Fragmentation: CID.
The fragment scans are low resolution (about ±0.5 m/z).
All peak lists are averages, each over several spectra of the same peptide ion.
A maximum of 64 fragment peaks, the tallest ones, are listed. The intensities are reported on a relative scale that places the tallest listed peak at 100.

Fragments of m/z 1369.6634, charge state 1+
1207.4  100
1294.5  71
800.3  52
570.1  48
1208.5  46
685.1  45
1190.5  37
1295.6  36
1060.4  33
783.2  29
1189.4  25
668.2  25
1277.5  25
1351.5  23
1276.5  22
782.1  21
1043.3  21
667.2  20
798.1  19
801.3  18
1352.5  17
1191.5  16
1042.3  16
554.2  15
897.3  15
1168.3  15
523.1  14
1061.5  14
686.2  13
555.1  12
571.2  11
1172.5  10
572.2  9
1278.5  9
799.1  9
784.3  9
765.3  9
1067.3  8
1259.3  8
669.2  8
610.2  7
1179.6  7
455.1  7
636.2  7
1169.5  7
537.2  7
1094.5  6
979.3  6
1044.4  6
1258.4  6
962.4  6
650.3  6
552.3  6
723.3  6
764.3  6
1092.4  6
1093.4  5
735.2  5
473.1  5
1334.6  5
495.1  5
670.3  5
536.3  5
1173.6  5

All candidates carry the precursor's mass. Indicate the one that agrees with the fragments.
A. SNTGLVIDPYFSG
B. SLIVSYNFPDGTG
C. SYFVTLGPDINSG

(A)

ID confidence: 99%
Peaks accounted for: 554.2: b6-H2O+, 570.1: y5+, 571.2: y5+ M+1, 667.2: b7-H2O+, 685.1: y6+, 686.2: y6+ M+1, 800.3: b8+, 801.3: b8+ M+1, 897.3: b9+ or y8+, 1042.3: b10-H2O+, 1060.4: b10+, 1061.5: b10+ M+1, 1189.4: b11-H2O+, 1207.4: b11+, 1208.5: b11+ M+1, 1276.5: b12-H2O+, 1294.5: b12+, 1295.6: b12+ M+1, 1351.5: prec-H2O+